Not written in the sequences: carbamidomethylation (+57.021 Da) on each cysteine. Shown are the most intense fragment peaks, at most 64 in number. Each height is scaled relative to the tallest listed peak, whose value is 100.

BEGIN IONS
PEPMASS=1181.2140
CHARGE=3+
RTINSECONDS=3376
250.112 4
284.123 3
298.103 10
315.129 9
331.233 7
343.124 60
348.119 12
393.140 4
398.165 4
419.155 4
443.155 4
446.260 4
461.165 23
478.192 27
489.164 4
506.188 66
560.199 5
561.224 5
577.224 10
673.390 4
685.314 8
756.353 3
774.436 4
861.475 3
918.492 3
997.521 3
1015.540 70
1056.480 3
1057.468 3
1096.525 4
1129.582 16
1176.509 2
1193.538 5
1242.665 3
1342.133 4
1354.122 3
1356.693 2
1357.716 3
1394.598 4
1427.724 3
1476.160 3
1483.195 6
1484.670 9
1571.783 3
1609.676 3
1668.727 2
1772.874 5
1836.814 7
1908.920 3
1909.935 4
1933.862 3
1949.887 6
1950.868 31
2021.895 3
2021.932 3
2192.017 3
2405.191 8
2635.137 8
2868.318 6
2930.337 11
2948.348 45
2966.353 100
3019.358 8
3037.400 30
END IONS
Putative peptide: (+42.01)-ADNYAPADNYTLSGHHSNGSANLNPGSTNLDALK (high)
Modified residues: acetylation on the N-terminus
Monoisotopic mass: 3540.6142 Da
Mass error: +1.7 ppm
Explained intensity: 53%
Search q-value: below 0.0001
Protein: Reticulon-like protein (SMACR_00989, A0A8S8ZN34)
Protein positions: 2-35
Observed mass: 3540.620 Da
Order not fixed by the main ion series: A1-N3, A7-Y10, T11-H15, S17-N18, G19-A21, N29-L30, A32-K34
Annotation: 331.233 [y3] | 446.260 [y4] | 673.390 [y6] | 774.436 [y7] | 861.475 [y8] | 918.492 [y9] | 1015.540 [y10] | 1129.582 [y11] | 1242.665 [y12] | 1356.693 [y13] | 1571.783 [y16] | 1772.874 [y18] | 1909.935 [y19] | 2405.191 [y24] | 2868.318 [y28] | 1483.195 [y29^2] | 343.124 [b3] | 506.188 [b4] | 577.224 [b5] | 997.521 [y10-18] | 2948.348 [y29-17] | 489.164 [b4-17] | 560.199 [b5-17] | 315.129 [a3] | 478.192 [a4] | 284.123 [int(PAD)] | 393.140 [int(DNY)] | 398.165 [int(PADN)]

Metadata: Species: Sordaria macrospora. For digestion, trypsin was used.